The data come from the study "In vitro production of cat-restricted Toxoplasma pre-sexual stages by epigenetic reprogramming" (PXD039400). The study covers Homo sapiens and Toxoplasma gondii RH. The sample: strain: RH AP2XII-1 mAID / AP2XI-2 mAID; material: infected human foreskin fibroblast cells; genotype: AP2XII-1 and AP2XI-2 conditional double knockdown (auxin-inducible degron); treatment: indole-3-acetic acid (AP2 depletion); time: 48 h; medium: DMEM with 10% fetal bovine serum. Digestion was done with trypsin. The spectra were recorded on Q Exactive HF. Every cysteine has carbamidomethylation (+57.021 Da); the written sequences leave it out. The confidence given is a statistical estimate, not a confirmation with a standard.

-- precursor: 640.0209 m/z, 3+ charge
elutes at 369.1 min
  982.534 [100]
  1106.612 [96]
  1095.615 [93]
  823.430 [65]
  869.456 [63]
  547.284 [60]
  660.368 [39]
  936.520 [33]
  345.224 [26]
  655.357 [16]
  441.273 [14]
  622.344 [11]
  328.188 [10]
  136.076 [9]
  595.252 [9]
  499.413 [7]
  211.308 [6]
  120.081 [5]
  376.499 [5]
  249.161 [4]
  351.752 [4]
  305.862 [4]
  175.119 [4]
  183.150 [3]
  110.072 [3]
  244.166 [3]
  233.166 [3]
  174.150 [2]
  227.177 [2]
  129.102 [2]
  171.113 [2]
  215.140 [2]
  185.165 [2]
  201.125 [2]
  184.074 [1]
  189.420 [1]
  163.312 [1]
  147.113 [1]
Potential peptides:
- [Formyl]-SVLLFSHGLLYLSDLGR (confidence 65%)
- S[Formyl]VLLFSHGLLYLSDLGR (confidence 20%)
The peaks do not settle the modification site.
Precursor neutral mass: 1917.041 Da
Interpreted peaks under the best match: [(110.072, "immonium H"), (120.081, "immonium F"), (136.076, "immonium Y"), (171.113, "int GL"), (175.119, "y1"), (201.125, "int LS"), (227.177, "int LL"), (328.188, "b3"), (345.224, "y3"), (441.273, "b4"), (547.284, "y5"), (622.344, "y11++"), (660.368, "y6"), (823.430, "y7"), (869.456, "b8"), (936.520, "y8"), (982.534, "b9"), (1095.615, "b10"), (1106.612, "y10")]